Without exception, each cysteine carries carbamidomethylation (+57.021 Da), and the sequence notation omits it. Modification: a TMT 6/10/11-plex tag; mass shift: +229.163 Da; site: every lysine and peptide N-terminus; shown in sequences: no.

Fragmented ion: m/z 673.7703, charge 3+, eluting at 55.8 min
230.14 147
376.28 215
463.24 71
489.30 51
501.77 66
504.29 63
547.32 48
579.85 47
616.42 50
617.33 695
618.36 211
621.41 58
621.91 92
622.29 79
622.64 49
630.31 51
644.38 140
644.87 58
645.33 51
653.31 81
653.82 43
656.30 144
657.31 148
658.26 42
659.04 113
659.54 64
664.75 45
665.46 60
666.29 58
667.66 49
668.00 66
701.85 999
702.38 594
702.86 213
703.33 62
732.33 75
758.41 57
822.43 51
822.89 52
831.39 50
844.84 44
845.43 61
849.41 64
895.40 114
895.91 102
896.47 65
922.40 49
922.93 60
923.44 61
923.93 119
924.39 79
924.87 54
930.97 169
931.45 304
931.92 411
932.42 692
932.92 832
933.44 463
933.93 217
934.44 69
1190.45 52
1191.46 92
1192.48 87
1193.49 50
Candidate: TLKKEDIQK, probability 0.99
Modified residues: only the fixed ones; Error: -1.0 ppm; Explained intensity: 27%; Cleavages seen: 5 of 8; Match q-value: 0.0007; Neutral mass: 2018.289 Da; Stretches of unproven order: T1-K4
Explained peaks: 376.28 (y1), 504.29 (y2), 579.85 (b4 2+), 617.33 (y3), 618.36 (y3 M+1), 644.38 (b5 2+), 701.85 (b6 2+), 732.33 (y4), 758.41 (b7 2+), 822.43 (b8 2+)

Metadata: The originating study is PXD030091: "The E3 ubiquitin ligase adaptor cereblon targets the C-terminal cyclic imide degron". Species listed for the study: Homo sapiens and Bos taurus. Protein cleavage by trypsin. Instrument used: Orbitrap Fusion Lumos. Fragmentation used: CID. The fragment scans are low resolution (about ±0.5 m/z).